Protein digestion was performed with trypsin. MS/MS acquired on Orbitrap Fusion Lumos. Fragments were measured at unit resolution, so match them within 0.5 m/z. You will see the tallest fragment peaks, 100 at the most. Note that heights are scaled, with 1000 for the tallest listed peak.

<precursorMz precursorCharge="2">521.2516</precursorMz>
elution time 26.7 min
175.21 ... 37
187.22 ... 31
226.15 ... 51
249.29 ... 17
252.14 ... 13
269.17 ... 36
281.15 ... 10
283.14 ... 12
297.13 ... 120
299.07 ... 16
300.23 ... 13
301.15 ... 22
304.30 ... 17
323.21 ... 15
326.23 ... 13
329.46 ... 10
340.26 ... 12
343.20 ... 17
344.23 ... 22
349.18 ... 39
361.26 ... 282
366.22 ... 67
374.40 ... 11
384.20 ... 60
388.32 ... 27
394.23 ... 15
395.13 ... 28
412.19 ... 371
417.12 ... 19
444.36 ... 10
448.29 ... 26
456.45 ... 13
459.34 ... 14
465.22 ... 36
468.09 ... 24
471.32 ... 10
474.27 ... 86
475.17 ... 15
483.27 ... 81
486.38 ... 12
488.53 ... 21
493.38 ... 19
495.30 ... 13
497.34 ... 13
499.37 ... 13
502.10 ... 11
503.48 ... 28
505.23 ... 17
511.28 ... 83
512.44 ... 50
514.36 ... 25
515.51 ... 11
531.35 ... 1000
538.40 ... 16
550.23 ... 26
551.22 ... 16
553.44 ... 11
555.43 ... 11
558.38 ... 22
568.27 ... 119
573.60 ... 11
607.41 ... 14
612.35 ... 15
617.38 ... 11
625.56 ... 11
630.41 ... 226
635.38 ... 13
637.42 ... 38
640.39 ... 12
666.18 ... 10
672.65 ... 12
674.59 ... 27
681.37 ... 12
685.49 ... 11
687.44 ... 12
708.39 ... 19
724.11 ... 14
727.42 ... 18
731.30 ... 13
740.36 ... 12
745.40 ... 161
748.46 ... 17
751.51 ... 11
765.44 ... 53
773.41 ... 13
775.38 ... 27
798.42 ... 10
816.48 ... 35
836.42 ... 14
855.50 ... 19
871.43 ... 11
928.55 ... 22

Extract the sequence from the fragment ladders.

The precursor, m/z 521.2516 with charge state 2+, has neutral mass 1040.489 Da.

Stepping through the y ions from the C-terminus, beginning from water plus a proton (19.018):
y1 175.21: +156.19 = R
y ion 361.26: +186.05 = a gap, perhaps W, or A + D, or E + G, or S + V
y ion 474.27: +113.01 = L/I
y ion 531.35: +57.08 = G
y ion 630.41: +99.06 = V
y ion 745.40: +114.99 = D
y ion 816.48: +71.08 = A
Intact peptide (MH+) less the final y ion: 225.02 = a gap, perhaps K/Q + P

b ions: N-terminus first, starting mass one proton (1.007):
b2 226.15: +225.14 = a gap, perhaps K/Q + P
b3 297.13: +70.98 = A
b4 412.19: +115.06 = D
b5 511.28: +99.09 = V
b6 568.27: +56.99 = G

The steps fix [gap 225.14]ADVGL[gap 186.05]R, where a mass stands for residues that they leave open. Each L may be isoleucine.

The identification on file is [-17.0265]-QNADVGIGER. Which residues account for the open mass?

225.14 Da is [-17.0265]-QN, whose residues add up to 225.075.
186.05 Da is GE, whose residues add up to 186.064.
Calculated mass 1040.489 Da; observed 1040.489 Da.

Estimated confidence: 0.99
Assignments: {"y5": 531.35, "b4": 412.19, "y3": 361.26, "y6": 630.41, "y7": 745.40, "b3": 297.13, "b6": 568.27, "y4": 474.27, "b5": 511.28, "a5": 483.27, "a4": 384.20, "b2": 226.15, "y1": 175.21, "a3": 269.17, "y8": 816.48, "b4-NH3": 395.13, "b6-H2O": 550.23, "y5-NH3": 514.36, "y3-NH3": 344.23, "y4 13C": 475.17, "y5-NH3 13C": 515.51}